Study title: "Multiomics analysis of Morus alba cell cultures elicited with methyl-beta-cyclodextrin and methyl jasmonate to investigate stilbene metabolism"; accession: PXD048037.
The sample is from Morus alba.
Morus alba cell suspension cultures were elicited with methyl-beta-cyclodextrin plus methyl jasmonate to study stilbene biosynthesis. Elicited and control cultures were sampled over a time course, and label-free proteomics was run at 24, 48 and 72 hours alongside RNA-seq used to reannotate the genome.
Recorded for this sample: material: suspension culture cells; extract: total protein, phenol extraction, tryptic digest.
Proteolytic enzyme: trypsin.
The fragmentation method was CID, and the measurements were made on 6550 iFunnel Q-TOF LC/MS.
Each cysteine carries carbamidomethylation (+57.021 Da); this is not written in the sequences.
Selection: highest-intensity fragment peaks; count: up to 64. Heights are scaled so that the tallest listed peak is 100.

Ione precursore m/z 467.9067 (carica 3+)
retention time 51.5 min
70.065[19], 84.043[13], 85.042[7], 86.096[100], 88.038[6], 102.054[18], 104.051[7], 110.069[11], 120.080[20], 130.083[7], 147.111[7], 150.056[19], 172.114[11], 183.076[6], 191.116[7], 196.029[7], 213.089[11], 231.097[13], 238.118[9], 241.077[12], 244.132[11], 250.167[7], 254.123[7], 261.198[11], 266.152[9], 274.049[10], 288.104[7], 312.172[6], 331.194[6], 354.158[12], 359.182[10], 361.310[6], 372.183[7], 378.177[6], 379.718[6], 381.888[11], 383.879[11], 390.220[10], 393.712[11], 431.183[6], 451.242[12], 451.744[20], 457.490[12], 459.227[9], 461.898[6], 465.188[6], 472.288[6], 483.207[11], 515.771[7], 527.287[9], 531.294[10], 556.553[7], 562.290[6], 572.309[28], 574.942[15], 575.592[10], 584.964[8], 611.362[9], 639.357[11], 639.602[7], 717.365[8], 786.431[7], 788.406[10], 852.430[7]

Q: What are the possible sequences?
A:
1. EELEALADPMRK: confident

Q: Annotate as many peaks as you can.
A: 86.096 immonium L/I | 572.309 y10++ | 70.065 immonium P | 102.054 a1+ | 231.097 a2+ | 84.043 immonium E-H2O | 241.077 b2-H2O+ | 451.242 y8++ | 354.158 b3-H2O+ | 483.207 b4-H2O+ | 531.294 y4+ | 359.182 y6++ | 266.152 y4++ | 717.365 y6+ | 372.183 b3+ | 147.111 y1+ | 104.051 immonium M | 130.083 y1-NH3+ | 515.771 y9++ | 461.898 prec-H2O+++ | 88.038 immonium D

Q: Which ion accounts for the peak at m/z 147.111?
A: The signal at m/z 147.111 corresponds to y1+, namely the last residue (K), charge 1+.